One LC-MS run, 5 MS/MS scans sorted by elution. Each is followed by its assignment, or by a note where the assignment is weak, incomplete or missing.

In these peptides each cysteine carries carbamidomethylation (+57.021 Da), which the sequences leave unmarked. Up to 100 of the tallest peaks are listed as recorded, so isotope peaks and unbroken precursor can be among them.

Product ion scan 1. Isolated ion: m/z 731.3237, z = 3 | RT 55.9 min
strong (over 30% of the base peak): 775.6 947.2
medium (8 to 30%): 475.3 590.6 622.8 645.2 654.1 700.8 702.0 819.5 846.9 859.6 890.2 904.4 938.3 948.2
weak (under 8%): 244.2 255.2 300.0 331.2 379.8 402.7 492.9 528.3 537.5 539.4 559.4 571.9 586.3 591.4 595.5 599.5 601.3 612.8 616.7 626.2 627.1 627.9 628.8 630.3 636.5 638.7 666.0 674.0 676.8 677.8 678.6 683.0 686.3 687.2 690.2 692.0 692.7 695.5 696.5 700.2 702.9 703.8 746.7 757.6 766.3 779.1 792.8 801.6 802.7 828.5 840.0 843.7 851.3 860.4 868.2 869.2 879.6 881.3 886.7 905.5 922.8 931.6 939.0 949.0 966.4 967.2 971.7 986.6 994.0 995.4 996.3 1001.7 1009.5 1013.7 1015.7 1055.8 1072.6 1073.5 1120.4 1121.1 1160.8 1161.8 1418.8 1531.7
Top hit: WLNSGRGDDASEEGQN[Deamidated]GSSPK, confident
Formula: C88H134N28O38 | Precursor error: +3.6 ppm
Matched peaks: 244.2 = y2, 331.2 = y3, 475.3 = y5, 590.6 = y6, 775.6 = y8, 904.4 = y9, 654.1 = y13++, 890.2 = y18++, 947.2 = y19++, 1072.6 = b10, 859.6 = b16++, 931.6 = b18++, 938.3 = y19-H2O++, 696.5 = b6-H2O, 645.2 = b12++ or y13-H2O++, 591.4 = y6 13C, 905.5 = y9 13C

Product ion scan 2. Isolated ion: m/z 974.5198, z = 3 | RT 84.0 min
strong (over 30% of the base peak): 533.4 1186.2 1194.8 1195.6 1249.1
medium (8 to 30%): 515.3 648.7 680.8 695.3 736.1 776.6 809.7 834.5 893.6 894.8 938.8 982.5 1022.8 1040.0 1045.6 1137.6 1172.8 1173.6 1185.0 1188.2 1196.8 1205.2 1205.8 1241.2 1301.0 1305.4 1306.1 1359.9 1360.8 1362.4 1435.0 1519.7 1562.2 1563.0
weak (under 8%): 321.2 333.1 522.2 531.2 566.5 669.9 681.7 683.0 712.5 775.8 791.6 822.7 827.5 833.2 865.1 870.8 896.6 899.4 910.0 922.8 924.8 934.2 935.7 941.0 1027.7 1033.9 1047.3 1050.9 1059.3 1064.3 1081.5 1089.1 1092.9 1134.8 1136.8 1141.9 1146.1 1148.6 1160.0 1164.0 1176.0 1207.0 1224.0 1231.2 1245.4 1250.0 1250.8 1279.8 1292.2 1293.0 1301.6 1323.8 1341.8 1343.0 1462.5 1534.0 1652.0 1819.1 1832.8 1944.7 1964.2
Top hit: TPILSPQRPLTTQ[Deamidated]QPQSGTLKDPDSSK, tentative; TPILSPQRPLTTQQPQ[Deamidated]SGTLKDPDSSK, doubtful; TPILSPQRPLTTQQ[Deamidated]PQSGTLKDPDSSK, doubtful
The doubt is over which residue is modified.
Matched peaks for the leading candidate: 321.2 = y3, 533.4 = y5, 648.7 = y6, 776.6 = y7, 1134.8 = y11, 1359.9 = y13, 680.8 = y13++, 1819.1 = y17, 1205.8 = y22++, 1249.1 = y23++, 1362.4 = y25++, 893.6 = b8, 1435.0 = b13, 1137.6 = b21++, 1195.6 = b22++, 1301.6 = b24++, 1186.2 = b22-H2O++, 1306.1 = y24++ or b12, 1360.8 = y13 13C

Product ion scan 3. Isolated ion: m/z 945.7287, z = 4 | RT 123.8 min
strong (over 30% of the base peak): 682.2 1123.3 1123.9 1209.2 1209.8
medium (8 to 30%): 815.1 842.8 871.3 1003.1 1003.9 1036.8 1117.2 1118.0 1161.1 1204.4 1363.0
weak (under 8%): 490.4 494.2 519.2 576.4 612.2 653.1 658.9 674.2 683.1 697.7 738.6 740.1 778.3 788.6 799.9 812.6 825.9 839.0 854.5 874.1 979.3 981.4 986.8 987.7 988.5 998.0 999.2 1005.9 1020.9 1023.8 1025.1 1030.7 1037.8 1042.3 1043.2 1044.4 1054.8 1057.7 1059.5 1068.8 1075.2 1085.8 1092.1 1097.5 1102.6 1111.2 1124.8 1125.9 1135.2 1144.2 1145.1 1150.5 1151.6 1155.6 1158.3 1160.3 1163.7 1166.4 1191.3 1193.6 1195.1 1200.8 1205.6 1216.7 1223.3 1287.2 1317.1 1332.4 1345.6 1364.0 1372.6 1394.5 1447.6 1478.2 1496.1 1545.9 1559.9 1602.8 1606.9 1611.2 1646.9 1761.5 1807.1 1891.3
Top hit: VAEIPFNSTNKYQLSIHETEDPNDNRYLLVMK with an M+1 precursor, tentative; VAEIPFN[Deamidated]STNKYQLSIHETEDPNDNRYLLVMK, doubtful; VAEIPFNSTN[Deamidated]KYQLSIHETEDPNDNRYLLVMK, doubtful; VAEIPFNSTNKYQLSIHETEDPN[Deamidated]DNRYLLVMK, doubtful
Matched peaks for the leading candidate: 490.4 = y4, 1363.0 = y11, 682.2 = y11++, 1606.9 = y13, 987.7 = y16++, 1044.4 = y17++, 1144.2 = y19++, 1123.3 = y28+++, 1161.1 = y29+++, 1209.2 = b21++, 1117.2 = y28-H2O+++, 1036.8 = y8 or b18++, 1364.0 = y11 13C

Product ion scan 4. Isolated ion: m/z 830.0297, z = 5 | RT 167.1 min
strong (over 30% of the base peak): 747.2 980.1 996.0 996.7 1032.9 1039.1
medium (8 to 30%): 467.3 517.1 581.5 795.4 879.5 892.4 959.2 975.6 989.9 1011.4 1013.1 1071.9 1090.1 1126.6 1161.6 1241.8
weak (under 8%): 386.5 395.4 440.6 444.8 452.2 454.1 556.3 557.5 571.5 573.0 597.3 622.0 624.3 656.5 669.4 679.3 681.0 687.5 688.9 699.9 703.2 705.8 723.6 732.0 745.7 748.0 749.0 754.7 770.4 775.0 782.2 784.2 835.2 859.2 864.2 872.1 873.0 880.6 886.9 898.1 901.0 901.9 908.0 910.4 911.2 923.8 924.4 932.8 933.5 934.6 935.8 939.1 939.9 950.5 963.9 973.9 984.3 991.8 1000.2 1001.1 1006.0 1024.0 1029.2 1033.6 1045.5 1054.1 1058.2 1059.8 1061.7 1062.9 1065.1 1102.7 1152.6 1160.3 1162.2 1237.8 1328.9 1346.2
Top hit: VMDRPGNYVEPTIVTGLDHDASIVHTETFAPILYVFK with an M+1 precursor, leaning
Matched peaks: 556.3 = y4, 669.4 = y5, 879.5 = y7, 996.0 = y27+++, 1071.9 = y29+++, 656.5 = b6, 770.4 = b7, 467.3 = b8++, 517.1 = b9++, 1161.6 = b10, 581.5 = b10++, 989.9 = y27-H2O+++ or y27-NH3+++, 880.6 = y7 13C

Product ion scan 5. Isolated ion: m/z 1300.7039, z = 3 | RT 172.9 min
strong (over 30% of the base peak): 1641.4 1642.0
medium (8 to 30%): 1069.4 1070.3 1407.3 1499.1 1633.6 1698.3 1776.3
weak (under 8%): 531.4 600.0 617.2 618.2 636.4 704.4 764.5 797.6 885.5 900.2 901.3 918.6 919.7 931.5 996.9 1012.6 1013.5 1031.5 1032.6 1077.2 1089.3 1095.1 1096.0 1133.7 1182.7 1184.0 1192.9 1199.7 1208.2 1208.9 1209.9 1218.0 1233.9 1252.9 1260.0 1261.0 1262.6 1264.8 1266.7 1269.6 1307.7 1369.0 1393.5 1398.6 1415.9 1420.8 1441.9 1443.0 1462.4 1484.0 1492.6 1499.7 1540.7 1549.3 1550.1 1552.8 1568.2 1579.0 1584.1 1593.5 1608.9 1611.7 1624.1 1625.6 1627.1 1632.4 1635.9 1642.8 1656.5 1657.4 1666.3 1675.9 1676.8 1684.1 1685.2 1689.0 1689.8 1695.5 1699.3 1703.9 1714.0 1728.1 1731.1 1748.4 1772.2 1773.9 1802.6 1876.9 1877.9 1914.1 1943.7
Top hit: NSFGVIPSTPLAIHTPLMPN[Deamidated]QSIDVSLPLNTLGPVMK, tentative; NSFGVIPSTPLAIHTPLMPNQ[Deamidated]SIDVSLPLNTLGPVMK, doubtful; NSFGVIPSTPLAIHTPLMPNQSIDVSLPLNTLGPVMK with an M+1 precursor, doubtful
Matched peaks for the leading candidate: 1182.7 = y11, 1369.0 = y13, 1484.0 = y14, 1012.6 = y19++, 1499.1 = y28++, 1642.0 = y31++, 1698.3 = y32++, 1776.3 = y34++, 1266.7 = b24++, 1714.0 = b33++, 1407.3 = b27-H2O++, 1069.4 = y10 or y20-H2O++

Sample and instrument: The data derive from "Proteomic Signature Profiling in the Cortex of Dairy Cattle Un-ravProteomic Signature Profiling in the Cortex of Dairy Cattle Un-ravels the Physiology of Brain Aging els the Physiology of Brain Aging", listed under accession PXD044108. The material is from Bos taurus. Digestion: trypsin. The measurements used LTQ Orbitrap as the mass spectrometer and CID for fragmentation. MS2 resolution: low (0.5 m/z tolerance).